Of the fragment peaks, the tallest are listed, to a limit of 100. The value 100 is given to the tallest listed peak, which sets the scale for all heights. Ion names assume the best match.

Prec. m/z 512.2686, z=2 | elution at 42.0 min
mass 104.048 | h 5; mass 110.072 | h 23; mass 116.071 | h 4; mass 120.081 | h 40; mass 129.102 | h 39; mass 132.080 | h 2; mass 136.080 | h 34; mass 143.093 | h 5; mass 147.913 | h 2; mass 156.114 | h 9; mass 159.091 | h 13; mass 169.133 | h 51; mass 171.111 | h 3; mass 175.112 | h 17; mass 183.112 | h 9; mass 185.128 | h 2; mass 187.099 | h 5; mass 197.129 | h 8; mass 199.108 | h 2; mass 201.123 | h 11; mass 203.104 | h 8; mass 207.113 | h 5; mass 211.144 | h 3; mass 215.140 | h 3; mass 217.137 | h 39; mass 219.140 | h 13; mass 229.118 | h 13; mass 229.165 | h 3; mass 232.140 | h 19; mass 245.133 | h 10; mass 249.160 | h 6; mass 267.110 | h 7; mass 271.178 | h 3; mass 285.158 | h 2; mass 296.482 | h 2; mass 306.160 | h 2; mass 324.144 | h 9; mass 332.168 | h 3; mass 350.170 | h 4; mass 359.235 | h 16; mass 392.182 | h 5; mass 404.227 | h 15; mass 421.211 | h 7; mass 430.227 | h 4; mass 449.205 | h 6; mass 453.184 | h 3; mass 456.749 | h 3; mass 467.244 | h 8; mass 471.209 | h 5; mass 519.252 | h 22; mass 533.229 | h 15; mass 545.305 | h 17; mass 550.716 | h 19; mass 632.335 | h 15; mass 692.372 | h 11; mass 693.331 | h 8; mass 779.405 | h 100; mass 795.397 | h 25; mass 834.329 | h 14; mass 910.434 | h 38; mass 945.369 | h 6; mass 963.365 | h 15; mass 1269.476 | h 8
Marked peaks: y3 359.24, y5 545.31, y6 692.37, y7 779.41, y8 910.43, b2 245.13, b3 332.17, y2-NH3 271.18, a2 217.14, Imm-F 120.08
Candidate: LMSFADAIR, probability 98%
Mods: none
Theoretical neutral mass: 1022.5219 Da
Matched intensity: 34%
Cleavages seen: 5 of 8
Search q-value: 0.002
Stretches of unproven order: A5-D6, A7-R9

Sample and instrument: Digest: trypsin.